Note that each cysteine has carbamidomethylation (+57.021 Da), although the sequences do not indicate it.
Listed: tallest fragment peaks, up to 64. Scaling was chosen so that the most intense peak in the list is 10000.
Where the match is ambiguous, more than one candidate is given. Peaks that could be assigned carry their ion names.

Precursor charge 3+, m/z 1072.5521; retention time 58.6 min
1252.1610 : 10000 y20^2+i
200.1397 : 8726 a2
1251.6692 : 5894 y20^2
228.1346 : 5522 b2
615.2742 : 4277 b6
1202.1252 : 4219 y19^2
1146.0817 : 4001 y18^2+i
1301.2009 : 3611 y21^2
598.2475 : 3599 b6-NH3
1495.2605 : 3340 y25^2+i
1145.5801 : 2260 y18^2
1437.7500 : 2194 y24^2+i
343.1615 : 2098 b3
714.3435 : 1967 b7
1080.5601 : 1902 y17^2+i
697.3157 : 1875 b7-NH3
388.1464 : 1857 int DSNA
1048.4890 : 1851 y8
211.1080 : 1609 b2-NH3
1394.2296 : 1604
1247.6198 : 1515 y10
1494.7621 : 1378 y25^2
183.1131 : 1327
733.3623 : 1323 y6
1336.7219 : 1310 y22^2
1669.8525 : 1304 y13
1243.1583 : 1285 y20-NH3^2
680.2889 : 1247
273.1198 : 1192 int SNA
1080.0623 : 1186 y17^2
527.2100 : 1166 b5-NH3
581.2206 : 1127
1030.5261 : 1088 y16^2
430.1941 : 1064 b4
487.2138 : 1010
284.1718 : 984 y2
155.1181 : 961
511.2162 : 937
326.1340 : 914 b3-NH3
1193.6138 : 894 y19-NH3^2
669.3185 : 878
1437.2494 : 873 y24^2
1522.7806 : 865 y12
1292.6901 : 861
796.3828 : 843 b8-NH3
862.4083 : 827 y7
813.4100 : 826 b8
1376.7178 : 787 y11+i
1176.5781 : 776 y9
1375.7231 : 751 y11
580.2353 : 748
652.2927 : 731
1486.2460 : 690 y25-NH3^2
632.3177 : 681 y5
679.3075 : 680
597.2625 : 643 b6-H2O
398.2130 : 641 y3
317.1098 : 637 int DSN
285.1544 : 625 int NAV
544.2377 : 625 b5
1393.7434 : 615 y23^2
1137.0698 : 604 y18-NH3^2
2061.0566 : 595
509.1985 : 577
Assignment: NLDSNAVVIMVNYIFFKAKWETSFNHK, 0.99
Modified residues: none
Precursor error: +2.2 ppm
Species: Homo sapiens
Observed mass: 3214.634 Da
Stretches of unproven order: N1-L2, N12-I14, S23-F24, H26-K27

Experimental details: The sample derives from Homo sapiens. Digestion: trypsin. MS/MS fragmentation: HCD.